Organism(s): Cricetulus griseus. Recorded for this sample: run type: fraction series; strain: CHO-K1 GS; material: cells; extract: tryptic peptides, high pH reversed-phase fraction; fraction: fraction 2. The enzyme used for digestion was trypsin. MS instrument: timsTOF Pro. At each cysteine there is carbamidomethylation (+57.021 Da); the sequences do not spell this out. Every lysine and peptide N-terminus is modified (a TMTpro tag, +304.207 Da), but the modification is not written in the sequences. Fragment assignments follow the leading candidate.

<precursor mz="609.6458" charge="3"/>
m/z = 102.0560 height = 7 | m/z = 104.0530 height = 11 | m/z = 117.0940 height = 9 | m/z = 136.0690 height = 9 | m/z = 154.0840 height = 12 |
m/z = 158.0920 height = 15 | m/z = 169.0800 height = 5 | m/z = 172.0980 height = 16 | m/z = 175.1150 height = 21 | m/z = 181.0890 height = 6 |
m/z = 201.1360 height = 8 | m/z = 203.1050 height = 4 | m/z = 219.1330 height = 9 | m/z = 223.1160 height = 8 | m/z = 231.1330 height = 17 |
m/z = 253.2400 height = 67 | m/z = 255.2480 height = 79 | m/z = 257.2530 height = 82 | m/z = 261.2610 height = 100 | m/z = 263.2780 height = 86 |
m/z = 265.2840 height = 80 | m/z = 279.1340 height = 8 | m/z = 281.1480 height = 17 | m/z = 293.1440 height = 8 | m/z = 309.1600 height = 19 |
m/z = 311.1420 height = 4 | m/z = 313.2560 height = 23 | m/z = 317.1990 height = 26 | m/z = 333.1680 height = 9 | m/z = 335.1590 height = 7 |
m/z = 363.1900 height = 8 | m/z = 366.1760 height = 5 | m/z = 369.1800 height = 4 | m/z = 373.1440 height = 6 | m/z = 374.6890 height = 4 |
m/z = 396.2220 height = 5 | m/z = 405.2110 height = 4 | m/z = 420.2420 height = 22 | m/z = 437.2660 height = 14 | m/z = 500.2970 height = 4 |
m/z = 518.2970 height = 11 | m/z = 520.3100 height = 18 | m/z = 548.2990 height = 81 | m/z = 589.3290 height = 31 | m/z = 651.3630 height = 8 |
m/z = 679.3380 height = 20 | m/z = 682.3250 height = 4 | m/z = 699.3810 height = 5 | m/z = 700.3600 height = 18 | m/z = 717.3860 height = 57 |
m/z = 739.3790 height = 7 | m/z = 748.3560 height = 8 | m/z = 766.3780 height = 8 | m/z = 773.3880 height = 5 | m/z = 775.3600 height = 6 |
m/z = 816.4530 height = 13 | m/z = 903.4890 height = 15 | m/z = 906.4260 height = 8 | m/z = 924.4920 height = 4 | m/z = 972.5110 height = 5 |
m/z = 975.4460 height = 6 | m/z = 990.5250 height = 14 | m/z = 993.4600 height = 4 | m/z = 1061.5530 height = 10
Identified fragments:
- 405.2110: y3 +TER
- 203.1050: y3^2
- 518.2970: y4 +L
- 589.3290: y5 +A
- 717.3860: y6 +Q
- 816.4530: y7 +V
- 903.4890: y8 +S
- 990.5250: y9 +S
- 1061.5530: y10 +A
- 420.2420: b1 +D
- 548.2990: b2 +Q
- 679.3380: b3 +M
- 766.3780: b4 +S
- 158.0920: y1-NH3
- 699.3810: y6-H2O
- 700.3600: y6-NH3
- 972.5110: y9-H2O
- 748.3560: b4-H2O
- 906.4260: b6-H2O
- 993.4600: b7-H2O
- 520.3100: a2
- 102.0560: immonium E
- 104.0530: immonium M
Leading candidate: DQMSASSVQALTER
Probability correct: 0.99
Modified residues: only the fixed ones
Molecular formula: C68[13C]7H128N20[15N]2O28S
Error: -0.5 ppm
Bond coverage: 11 of 13
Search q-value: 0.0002
Neutral mass: 1825.916 Da